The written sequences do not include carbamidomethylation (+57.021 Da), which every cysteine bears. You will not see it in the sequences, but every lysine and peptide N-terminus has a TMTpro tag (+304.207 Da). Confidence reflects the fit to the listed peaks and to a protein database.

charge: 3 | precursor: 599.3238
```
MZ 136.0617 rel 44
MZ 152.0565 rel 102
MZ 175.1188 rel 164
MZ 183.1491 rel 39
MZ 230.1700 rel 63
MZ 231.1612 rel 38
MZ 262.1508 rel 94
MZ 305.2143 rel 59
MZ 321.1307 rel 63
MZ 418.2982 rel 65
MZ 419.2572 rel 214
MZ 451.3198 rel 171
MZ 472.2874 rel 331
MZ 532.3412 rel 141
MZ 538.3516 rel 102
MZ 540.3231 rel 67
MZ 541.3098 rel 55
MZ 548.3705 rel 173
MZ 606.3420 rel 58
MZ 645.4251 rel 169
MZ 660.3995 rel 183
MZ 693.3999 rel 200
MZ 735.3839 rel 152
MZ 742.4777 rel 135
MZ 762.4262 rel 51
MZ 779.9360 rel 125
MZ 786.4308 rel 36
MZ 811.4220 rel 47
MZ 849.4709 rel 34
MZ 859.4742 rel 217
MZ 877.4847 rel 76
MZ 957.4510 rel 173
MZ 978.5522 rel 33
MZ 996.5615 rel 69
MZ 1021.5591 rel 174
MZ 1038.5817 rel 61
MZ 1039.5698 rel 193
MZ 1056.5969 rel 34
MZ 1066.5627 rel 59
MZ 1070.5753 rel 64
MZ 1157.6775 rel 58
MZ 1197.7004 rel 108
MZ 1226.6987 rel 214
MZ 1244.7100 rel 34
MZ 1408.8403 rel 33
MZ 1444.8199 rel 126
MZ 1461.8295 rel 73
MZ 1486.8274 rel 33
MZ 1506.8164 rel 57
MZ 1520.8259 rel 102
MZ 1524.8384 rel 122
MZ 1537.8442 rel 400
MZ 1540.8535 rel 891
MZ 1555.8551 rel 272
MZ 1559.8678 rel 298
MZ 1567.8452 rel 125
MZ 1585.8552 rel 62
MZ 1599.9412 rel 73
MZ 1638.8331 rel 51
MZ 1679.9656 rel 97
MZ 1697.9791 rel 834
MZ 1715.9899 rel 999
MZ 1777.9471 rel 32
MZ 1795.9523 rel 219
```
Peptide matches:
- NLQPLMRS(ph)PISR | confident
PTMs: phosphorylation on S8; Precursor mass error: -0.3 ppm; Intensity explained: 19%; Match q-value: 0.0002; Residues whose order the peaks leave open: P4-R7, P9-I10
Labelled peaks: 175.12 y(1) | 262.15 y(2) | 305.21 intact tag | 419.26 b(1) | 472.29 y(4) | 532.34 b(2) | 541.31 y(5)-H3PO4 | 660.40 b(3) | 811.42 b(11)^2 | 1038.58 y(9)-H3PO4 | 1157.68 b(7) | 1226.70 b(8)-H3PO4 | 1795.95 precursor

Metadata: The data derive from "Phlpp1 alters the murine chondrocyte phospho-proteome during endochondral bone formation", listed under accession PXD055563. Source species: Mus musculus. The sample: material: chondrocytes; extract: phosphopeptide enriched (Fe-NTA); fraction: 06. Proteins were digested with trypsin. Instrument = Orbitrap Fusion Lumos.